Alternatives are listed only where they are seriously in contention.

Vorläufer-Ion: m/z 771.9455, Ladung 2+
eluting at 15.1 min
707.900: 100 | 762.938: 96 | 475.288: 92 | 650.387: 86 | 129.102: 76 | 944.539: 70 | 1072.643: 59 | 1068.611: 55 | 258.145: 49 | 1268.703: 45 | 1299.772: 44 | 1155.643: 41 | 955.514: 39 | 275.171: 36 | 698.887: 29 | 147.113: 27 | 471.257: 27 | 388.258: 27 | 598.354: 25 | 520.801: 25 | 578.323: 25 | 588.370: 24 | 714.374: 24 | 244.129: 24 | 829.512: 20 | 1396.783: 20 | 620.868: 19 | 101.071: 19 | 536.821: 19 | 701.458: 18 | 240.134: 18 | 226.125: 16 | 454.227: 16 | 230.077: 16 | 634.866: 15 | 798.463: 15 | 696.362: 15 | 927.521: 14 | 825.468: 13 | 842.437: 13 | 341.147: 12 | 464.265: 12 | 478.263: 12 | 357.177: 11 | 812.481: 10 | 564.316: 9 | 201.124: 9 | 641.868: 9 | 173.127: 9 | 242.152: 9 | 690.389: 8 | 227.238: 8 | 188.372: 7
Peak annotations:
mz,ion
707.900,y12^2
762.938,parent-H2O^2
475.288,y4
650.387,y11^2
129.102,y1-H2O
944.539,y8
1072.643,y9
1068.611,b9
258.145,y2-NH3
1268.703,b11
1299.772,y11
1155.643,b10
955.514,b8
275.171,y2
698.887,b12^2
147.113,y1
471.257,b4
388.258,y3
578.323,b10^2
588.370,y5
714.374,b6
244.129,b2
829.512,y7
1396.783,b12
101.071,immonium Q
536.821,y9^2
701.458,y6
454.227,b4-NH3
230.077,internal-N[Deamidated]N
634.866,b11^2
696.362,b6-H2O
927.521,y8-NH3
842.437,b7
341.147,b3-NH3
464.265,y8-NH3^2
478.263,b8^2
357.177,internal-DQL
812.481,y7-NH3
201.124,internal-IS
641.868,y11-NH3^2
173.127,internal-IS-CO
242.152,internal-QL
690.389,b12-NH3^2
Best match: KN[Deamidated]NLKDQLISLQK
ID confidence: 0.99
Formula: C67H119N19O22 | Calculated mass: 1541.8777 Da | Bonds covered: 11 of 12 | Residues the ladder does not order: N3-L4

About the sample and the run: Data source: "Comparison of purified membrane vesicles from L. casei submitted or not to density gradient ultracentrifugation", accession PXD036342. Organism(s): Lacticaseibacillus casei BL23. The study characterises the proteome of membrane vesicles released by the probiotic Lacticaseibacillus casei BL23, which show antibiofilm activity against Salmonella Enteritidis. Vesicles isolated by ultracentrifugation (MVs) were compared with vesicles further purified on a density gradient (pMVs), using three independent preparations each. For each sample the two most intense gel bands were analysed separately from the rest of the lane. The peptides come from proteins digested with trypsin. Spectra were acquired on Orbitrap Exploris 480.